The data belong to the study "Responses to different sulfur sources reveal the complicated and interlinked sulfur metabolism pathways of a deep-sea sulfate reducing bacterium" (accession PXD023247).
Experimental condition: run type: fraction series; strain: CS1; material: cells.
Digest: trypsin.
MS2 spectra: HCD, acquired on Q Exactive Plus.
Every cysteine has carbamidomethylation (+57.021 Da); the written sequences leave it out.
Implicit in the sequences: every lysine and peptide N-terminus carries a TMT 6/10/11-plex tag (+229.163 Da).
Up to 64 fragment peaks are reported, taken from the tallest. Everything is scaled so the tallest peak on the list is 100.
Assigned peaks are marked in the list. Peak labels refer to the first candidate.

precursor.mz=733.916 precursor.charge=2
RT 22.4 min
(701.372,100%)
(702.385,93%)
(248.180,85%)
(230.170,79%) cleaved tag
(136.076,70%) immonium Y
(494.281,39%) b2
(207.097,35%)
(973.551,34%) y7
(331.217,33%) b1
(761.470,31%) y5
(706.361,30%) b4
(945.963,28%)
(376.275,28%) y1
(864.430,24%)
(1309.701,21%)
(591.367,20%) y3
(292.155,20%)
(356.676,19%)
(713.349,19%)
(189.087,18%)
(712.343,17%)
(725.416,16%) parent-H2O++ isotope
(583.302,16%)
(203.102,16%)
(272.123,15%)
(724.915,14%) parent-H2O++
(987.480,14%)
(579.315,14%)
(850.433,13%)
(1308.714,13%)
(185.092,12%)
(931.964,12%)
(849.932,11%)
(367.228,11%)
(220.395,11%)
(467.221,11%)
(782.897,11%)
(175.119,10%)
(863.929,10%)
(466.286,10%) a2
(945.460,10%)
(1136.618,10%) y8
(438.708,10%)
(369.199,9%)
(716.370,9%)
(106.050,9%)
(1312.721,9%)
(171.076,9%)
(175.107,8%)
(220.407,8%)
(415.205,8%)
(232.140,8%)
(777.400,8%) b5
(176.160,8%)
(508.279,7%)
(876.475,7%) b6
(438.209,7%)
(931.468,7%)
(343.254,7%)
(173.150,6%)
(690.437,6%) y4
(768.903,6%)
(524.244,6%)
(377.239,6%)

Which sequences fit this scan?
TYPDAVSQK
Certainty: 0.99

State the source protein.
Biotin--protein ligase (E8L03_17280, A0ABX6NIS3), residues 376 to 384; the same sequence is also encoded elsewhere (other genes: 1).